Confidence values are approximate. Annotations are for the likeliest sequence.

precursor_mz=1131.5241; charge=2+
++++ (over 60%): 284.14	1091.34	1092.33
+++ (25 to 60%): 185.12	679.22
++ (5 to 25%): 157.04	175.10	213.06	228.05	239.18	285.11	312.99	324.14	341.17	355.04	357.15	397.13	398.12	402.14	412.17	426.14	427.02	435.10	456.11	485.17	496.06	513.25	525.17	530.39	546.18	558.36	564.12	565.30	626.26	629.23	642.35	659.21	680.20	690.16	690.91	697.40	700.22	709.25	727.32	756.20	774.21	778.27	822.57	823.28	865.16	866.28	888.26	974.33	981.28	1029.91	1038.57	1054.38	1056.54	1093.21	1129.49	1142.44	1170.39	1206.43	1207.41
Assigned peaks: y1+ = 175.10 | y3+ = 435.10 | y4+ = 564.12 | y5+ = 679.22 | y6+ = 778.27 | y7+ = 865.16 | y9+ = 1091.34 | y10+ = 1206.43 | b2+ = 185.12 | b3+ = 284.14 | b4+ = 397.13 | b6+ = 525.17 | b8+ = 727.32 | b11+ = 1056.54 | y4-H2O+ = 546.18 | b11-H2O+ = 1038.57 | a5+ = 426.14 | a2+ or y1-H2O+ = 157.04 | y5+ iso1 = 680.20 | y9+ iso1 = 1092.33 | y10+ iso1 = 1207.41
Best hit: ALVIGADSTN[+0.9840]LDPESVDEMER - very likely, 90%
PTMs: deamidation on N10; Share of listed intensity explained: 52%

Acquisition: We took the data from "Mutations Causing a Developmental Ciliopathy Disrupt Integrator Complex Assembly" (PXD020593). Species in the dataset: Drosophila melanogaster and Homo sapiens. Sample conditions: strain: S2. The protease used was trypsin. MS used: Orbitrap Fusion. Fragment masses are of low resolution, good to about 0.5 m/z.